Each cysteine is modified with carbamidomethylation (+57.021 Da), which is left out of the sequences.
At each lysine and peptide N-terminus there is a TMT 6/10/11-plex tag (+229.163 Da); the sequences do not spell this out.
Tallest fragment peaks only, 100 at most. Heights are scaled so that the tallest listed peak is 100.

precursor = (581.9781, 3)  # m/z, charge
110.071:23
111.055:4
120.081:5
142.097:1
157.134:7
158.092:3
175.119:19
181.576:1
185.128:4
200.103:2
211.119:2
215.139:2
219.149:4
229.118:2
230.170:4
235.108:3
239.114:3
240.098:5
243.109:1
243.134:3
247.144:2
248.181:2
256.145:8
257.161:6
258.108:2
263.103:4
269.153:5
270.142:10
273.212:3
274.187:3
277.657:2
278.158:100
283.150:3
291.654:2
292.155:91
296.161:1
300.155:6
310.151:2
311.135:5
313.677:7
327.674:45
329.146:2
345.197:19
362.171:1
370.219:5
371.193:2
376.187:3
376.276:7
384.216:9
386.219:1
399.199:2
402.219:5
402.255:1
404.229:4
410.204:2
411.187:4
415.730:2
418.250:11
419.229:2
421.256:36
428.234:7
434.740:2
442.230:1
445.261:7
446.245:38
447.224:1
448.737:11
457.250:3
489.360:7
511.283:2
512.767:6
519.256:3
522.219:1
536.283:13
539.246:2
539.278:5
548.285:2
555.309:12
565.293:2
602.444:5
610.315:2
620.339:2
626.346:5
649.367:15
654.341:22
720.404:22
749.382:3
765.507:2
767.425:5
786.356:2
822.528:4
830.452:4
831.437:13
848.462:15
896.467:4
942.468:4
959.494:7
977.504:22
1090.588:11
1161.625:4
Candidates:
#1 DTHALEQALDFVR - high
Mods: only the fixed ones
Error: -1.7 ppm
Cleavages seen: 12 of 12
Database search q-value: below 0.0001
Taxon: Mus musculus
Order taken from the database: none
Ion assignments:
110.071  immonium H
120.081  immonium F
157.134  int(AL-CO)
158.092  y1-NH3
175.119  y1
185.128  int(AL)
200.103  int(QA)
211.119  int(TH-CO)
215.139  int(LE-CO)
219.149  int(FV-CO)
229.118  int(LD)
230.170  intact tag
235.108  int(DF-CO)
239.114  int(TH)
240.098  int(EQ-H2O)
243.134  int(LE)
247.144  int(FV)
257.161  y2-NH3
258.108  int(EQ)
263.103  int(DF)
274.187  y2
283.150  b3-H2O++
292.155  b3++
300.155  int(ALD)
310.151  int(THA)
311.135  int(EQA-H2O)
327.674  b4++
329.146  int(EQA)
345.197  b1
362.171  int(DFV)
371.193  int(LEQ)
376.187  int(LDF)
384.216  b5++
404.229  y3-NH3
415.730  y7-H2O++
418.250  a2
421.256  y3
428.234  b2-H2O
442.230  int(ALEQ)
446.245  b2
447.224  int(ALDF)
448.737  b6++
512.767  b7++
519.256  y4-NH3
536.283  y4
539.278  b8-H2O++
548.285  b8++
555.309  a3
565.293  b3-H2O
626.346  a4
649.367  y5
654.341  b4
720.404  y6
767.425  b5
830.452  y7-H2O
831.437  y7-NH3
848.462  y7
896.467  b6
959.494  y8-H2O
977.504  y8
1090.588  y9
1161.625  y10

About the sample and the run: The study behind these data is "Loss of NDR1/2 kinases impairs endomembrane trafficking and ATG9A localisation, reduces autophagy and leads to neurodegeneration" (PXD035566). organism=Mus musculus. The study asks how loss of the kinases NDR1 and NDR2 in neurons affects brain proteostasis, endocytosis and autophagy. Hippocampi from five neuron-specific Ndr1/2 double knockout mice and five control littermates at postnatal day 20 were TMT 10-plex labelled and analysed for total proteome and phosphoproteome. Only two runs are deposited: one high-pH fraction of the total proteome acquired with two fragmentation methods. Sample conditions: strain: C57BL/6J background; material: hippocampus; time: postnatal day 20; extract: total proteome (phospho-enrichment flow-through), high-pH reversed-phase fraction; tmt mix: 5 control and 5 Ndr1/2 double knockout hippocampi; fraction: high-pH fraction 4. Protein cleavage by trypsin. These are HCD spectra acquired on Orbitrap Eclipse.